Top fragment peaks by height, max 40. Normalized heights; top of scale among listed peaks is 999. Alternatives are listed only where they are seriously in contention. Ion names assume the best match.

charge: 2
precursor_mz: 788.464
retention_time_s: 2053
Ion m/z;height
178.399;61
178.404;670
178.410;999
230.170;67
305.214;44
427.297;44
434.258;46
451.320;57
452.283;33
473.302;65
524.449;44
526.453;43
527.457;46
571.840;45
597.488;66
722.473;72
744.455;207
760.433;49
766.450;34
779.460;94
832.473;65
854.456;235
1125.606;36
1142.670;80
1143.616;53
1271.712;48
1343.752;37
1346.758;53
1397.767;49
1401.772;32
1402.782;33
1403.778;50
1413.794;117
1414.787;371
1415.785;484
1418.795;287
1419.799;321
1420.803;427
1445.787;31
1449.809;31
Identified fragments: no ion series assigned
Putative peptide: no peptide assigned

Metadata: Origin (species): Homo sapiens. The study tests whether degrading MDM2 (KTX-049, KT-253) activates p53 more potently than inhibiting it (DS-3032) in Merkel cell carcinoma. In this dataset, virus-positive MCC cell lines MKL-1 and WaGa were treated in triplicate with DMSO, KTX-049 or DS-3032 for 1 or 24 h. Their proteomes were profiled by TMT multiplexing, with each run being one fraction of a cell-line plex. Protease used: trypsin. Acquisition: HCD on Orbitrap Fusion Lumos.